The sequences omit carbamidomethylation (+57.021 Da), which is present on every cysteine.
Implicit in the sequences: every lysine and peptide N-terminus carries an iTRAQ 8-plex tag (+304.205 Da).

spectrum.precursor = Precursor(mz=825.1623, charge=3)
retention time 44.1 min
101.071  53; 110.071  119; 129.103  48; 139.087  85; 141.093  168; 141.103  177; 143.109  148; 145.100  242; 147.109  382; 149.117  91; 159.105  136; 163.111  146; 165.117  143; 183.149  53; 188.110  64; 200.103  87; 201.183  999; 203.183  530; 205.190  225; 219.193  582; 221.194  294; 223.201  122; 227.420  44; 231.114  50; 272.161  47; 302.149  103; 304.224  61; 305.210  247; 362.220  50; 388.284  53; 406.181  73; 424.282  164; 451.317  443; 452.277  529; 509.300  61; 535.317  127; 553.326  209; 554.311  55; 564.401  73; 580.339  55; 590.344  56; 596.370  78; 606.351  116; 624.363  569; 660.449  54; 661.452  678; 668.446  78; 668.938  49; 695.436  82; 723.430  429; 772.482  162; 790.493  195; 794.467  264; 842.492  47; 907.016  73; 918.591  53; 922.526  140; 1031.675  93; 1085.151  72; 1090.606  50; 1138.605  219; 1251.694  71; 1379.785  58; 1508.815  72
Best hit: FTAVAQTDLKEPLK (99%)
Share of listed intensity explained: 47%
Bonds covered: 12 of 13
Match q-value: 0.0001
From protein: Glia-derived nexin (SERPINE2, A0A452EUU7)
Observed mass: 2472.465 Da
Peak annotations:
661.452 y3
624.363 b3
452.277 b1
451.317 y1
723.430 b4
794.467 b5
305.210 cleaved tag
1138.605 b8
553.326 b2
790.493 y4
424.282 a1
772.482 y4-H2O
922.526 b6
535.317 b2-H2O
606.351 b3-H2O
200.103 int. AQ
695.436 a4
668.446 y6++
596.370 a3
564.401 y2
907.016 b11++
1251.694 b9
101.071 Imm-Q
842.492 b10++
272.161 int. TAV

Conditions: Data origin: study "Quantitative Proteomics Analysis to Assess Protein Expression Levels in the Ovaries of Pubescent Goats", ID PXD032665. The sample originates from Capra hircus. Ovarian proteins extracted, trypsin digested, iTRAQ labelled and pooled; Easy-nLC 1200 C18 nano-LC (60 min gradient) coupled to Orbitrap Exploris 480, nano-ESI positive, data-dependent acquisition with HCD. Sample details: strain: Anhui white goat; material: ovary; itraq mix: prepubertal and pubertal ovaries. The protein sample was treated with trypsin for digestion.